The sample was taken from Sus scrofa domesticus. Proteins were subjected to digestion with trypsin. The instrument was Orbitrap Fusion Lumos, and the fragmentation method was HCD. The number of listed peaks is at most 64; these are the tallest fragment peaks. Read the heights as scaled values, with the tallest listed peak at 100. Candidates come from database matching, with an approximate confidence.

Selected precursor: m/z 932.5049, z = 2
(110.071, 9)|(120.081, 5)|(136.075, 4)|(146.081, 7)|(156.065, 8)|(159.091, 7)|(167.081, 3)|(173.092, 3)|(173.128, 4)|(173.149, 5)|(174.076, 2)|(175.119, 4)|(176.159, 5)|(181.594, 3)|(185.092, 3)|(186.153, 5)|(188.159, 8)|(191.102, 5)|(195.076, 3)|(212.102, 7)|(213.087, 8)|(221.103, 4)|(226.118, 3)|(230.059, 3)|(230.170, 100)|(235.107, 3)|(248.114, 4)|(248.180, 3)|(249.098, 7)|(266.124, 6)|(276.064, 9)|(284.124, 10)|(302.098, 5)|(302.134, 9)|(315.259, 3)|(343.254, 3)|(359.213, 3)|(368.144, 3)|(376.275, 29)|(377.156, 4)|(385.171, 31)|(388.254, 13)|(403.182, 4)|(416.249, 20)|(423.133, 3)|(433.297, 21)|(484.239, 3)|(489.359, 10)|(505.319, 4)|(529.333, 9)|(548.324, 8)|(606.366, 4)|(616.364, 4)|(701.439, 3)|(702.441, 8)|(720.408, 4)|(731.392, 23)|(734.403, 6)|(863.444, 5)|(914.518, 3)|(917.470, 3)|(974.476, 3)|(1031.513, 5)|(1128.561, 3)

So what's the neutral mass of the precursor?
1862.995 Da, obtained as 2 × (m/z − 1.00728).

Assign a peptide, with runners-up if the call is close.
[TMT6plex]-WISDWNLNTEK[TMT6plex] [99%]

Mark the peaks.
376.275 y1+ | 505.319 y2+ | 606.366 y3+ | 720.408 y4+ | 416.249 b1+ | 529.333 b2+ | 616.364 b3+ | 731.392 b4+ | 917.470 b5+ | 1031.513 b6+ | 388.254 a1+ | 159.091 imm W | 230.170 cleaved tag

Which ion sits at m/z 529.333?
m/z 529.333 is labelled b2+, which refers to the first 2 residues (WI), charge 1+.

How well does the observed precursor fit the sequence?
Against the calculated m/z of 932.5039, the error is +1.1 ppm.

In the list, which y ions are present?
y1, y2, y3 and y4.